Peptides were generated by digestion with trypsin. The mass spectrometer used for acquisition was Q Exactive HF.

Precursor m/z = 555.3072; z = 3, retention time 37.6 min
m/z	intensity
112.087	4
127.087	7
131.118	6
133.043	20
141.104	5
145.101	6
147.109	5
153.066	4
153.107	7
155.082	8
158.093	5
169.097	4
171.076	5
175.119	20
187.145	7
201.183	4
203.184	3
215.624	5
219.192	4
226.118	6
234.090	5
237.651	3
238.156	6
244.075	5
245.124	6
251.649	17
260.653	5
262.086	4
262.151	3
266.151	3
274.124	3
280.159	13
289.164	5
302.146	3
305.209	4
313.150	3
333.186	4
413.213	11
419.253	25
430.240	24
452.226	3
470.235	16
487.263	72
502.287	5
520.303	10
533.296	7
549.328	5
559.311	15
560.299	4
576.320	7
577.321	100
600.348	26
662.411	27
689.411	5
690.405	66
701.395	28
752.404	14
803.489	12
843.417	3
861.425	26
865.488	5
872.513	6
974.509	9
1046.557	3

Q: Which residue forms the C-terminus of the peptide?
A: R, that is, arginine.

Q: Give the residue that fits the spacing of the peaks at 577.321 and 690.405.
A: Gap of 113.084 observed, consistent with residue mass 113.084 for leucine or isoleucine (L/I).

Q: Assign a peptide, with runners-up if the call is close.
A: (itraq8)-NTGIIC(cam)TIGPASR (99%)

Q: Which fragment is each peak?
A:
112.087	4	imm. R-NH3
127.087	7	internal GP-CO
131.118	6	?
133.043	20	imm. C(cam)
141.104	5	?
145.101	6	?
147.109	5	?
153.066	4	?
153.107	7	?
155.082	8	internal GP
158.093	5	y1-NH3
169.097	4	internal PA
171.076	5	?
175.119	20	y1
187.145	7	?
201.183	4	?
203.184	3	?
215.624	5	y4++
219.192	4	?
226.118	6	internal GPA
234.090	5	internal C(cam)T-CO
237.651	3	?
238.156	6	?
244.075	5	internal C(cam)T-H2O
245.124	6	y2-NH3
251.649	17	?
260.653	5	?
262.086	4	internal C(cam)T
262.151	3	y2
266.151	3	?
274.124	3	internal IC(cam)
280.159	13	?
289.164	5	?
302.146	3	?
305.209	4	?
313.150	3	internal GPAS
333.186	4	y3
413.213	11	y4-NH3
419.253	25	b1
430.240	24	y4
452.226	3	?
470.235	16	y5-NH3
487.263	72	y5
502.287	5	?
520.303	10	b2
533.296	7	?
549.328	5	a3
559.311	15	b3-H2O
560.299	4	b3-NH3
576.320	7	?
577.321	100	b3
600.348	26	y6
662.411	27	a4
689.411	5	?
690.405	66	b4
701.395	28	y7
752.404	14	?
803.489	12	b5
843.417	3	y8-H2O
861.425	26	y8
865.488	5	?
872.513	6	?
974.509	9	y9
1046.557	3	b7-H2O

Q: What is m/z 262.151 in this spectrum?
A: m/z 262.151, ion y2, the last 2 residues (SR), charge 1+.